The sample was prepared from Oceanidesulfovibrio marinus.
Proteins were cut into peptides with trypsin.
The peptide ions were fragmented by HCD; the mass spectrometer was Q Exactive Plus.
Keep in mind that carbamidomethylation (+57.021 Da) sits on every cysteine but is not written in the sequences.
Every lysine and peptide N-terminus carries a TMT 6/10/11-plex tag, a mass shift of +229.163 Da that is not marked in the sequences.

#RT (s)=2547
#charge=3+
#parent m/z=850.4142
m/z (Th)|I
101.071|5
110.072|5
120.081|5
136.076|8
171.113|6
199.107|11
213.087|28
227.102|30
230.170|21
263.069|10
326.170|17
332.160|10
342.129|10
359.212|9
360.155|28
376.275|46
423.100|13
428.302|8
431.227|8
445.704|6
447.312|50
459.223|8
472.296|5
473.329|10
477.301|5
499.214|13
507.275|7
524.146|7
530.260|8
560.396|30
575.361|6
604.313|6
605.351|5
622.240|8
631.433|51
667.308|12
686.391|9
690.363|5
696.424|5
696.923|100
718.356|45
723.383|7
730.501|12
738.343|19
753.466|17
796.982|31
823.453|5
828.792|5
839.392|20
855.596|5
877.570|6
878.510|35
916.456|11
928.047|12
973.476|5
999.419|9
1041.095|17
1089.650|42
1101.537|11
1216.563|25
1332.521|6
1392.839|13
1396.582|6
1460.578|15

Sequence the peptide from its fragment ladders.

The precursor's neutral mass is 2548.221 Da, given m/z 850.4142 and charge 3+.

The y ions, taken from the C-terminus, build up from water plus a proton (19.018):
y1 376.275: +357.257 = K(+229.16)
y2 447.312: +71.037 = A
y3 560.396: +113.084 = L/I
y4 631.433: +71.037 = A
y5 730.501: +99.068 = V
y6 877.570: +147.069 = F
y8 1089.650: +212.080 = a gap that fits D + P (order open)
Interval from the last y ion to the full peptide (MH+): 1459.58 = an unresolved gap

With a proton (1.007) as the starting point, the b ladder from the N-terminus reads:
b2 507.275: +506.268 = a gap that fits N + Y, after taking off the terminal +229.16 (order open)
b3 667.308: +160.033 = C(+57.02)
b4 738.343: +71.035 = A
b5 839.392: +101.049 = T
b6 999.419: +160.027 = C(+57.02)
b 1332.521: +333.102 = a gap that fits M(+15.99) + W (order open)
b 1460.578: +128.057 = Q

Putting the steps together: <506.268>CATC<333.102>Q<212.080>FVALAK. This is not a full sequence. Leu and Ile weigh the same, so both are written L.

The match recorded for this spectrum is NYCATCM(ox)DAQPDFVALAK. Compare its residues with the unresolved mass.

506.268 Da is (tmt)-NY, whose residues add up to 506.269.
333.102 Da is M(ox)DA, whose residues add up to 333.099.
212.080 Da is PD, whose residues add up to 212.080.
The whole peptide comes to 2548.217 Da, against 2548.221 measured.

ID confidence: 99%
What each peak is:
- imm Q, 101.07
- imm F, 120.08
- imm Y, 136.08
- cleaved tag, 230.17
- PDF internal, 360.16
- y1, 376.28
- CM(ox)D internal, 423.10
- y2, 447.31
- PDFV internal, 459.22
- b2, 507.28
- TCM(ox)D internal, 524.15
- PDFVA internal, 530.26
- y3, 560.40
- y4, 631.43
- b3, 667.31
- y5, 730.50
- b4, 738.34
- b5, 839.39
- y6, 877.57
- b6, 999.42
- y8, 1089.65
- b9, 1332.52
- b10-CH4SO, 1396.58
- b10, 1460.58